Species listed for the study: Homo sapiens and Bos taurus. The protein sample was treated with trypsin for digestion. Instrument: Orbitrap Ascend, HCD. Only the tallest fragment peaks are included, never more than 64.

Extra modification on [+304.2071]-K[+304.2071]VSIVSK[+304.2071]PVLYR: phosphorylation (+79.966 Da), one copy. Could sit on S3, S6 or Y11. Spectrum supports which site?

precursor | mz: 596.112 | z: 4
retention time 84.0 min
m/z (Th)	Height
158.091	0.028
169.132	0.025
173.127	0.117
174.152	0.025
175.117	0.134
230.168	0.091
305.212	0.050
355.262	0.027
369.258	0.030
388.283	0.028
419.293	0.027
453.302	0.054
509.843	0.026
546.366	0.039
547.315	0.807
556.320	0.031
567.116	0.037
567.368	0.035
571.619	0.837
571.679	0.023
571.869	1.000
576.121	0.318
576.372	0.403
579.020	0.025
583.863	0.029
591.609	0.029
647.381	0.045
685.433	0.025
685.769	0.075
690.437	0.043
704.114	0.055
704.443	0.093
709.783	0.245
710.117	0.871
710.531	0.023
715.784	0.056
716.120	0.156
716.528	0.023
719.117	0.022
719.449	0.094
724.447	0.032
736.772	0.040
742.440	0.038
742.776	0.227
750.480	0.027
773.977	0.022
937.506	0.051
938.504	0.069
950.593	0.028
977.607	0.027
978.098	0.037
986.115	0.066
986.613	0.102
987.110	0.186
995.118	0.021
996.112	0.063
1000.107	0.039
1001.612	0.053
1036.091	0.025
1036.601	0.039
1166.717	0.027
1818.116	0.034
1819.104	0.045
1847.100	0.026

Putting the modification on S3 matches y7++ at 583.863 and y7+ at 1166.717; putting it on S6 does not. Evidence: y7++ at 583.863, y5+ at 647.381 and y7+ at 1166.717. Fits S3. Does not fit Y11. The modified site is S3, giving [+304.2071]-K[+304.2071]VS[+79.9663]IVSK[+304.2071]PVLYR.

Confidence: very high
Assignments:
p-H3PO4++++ 13C	571.869
p-H3PO4++++	571.619
y1+	175.117
b3-H3PO4++	453.302
tag ion	305.212
y5+	647.381
y10-H3PO4++	724.447
b1++	369.258
p-H2O++++	591.609
y7++	583.863
y1-NH3+	158.091
y7+	1166.717
b4-H3PO4++	509.843
b7+++	579.020
y11-H3PO4++	773.977